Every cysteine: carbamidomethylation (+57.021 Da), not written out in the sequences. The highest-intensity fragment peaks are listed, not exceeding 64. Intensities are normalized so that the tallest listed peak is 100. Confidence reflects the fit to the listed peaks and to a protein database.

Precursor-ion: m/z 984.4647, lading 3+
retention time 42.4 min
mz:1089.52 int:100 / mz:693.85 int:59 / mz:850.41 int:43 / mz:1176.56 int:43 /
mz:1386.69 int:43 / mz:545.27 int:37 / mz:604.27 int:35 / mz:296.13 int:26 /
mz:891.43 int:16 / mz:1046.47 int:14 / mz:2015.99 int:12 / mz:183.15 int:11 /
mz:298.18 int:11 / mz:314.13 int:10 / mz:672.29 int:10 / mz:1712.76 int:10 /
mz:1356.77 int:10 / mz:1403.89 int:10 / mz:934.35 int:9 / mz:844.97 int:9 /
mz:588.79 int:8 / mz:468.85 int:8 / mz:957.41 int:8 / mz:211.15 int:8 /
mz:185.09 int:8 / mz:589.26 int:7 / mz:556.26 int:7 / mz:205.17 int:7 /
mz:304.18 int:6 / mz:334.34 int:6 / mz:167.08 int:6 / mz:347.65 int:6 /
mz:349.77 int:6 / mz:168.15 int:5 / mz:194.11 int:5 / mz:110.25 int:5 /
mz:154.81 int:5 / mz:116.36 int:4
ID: N[Deamidated]SVDTATSSSLSTPSEPLSPTSSLGEERN
Conf.: 90%
Also possible: n/a
Error: +6.6 ppm
Matched intensity: 80%
Protein: Glycogen [starch] synthase, muscle (GYS1, P13807)
Position in protein: 709-737
Order not shown by the fragments: N1-A6, T7-T13, P14-E16, P17-L18, P20-T21, S22-L24, G25-N29
Peak identities: 167.08 internal PS-H2O, 183.15 internal PL-CO, 185.09 internal PS, 211.15 internal PL, 296.13 internal PSE-H2O, 298.18 internal PLS, 314.13 internal PSE, 545.27 y10^2+, 588.79 y11^2+, 589.26 b6, 604.27 y5, 672.29 b7-H2O, 693.85 y13^2+, 850.41 y16^2+, 891.43 y8, 934.35 b10-NH3, 1046.47 b11-H2O, 1089.52 y10, 1176.56 y11, 1386.69 y13

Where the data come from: Species sampled: Homo sapiens. The method of fragmentation was HCD.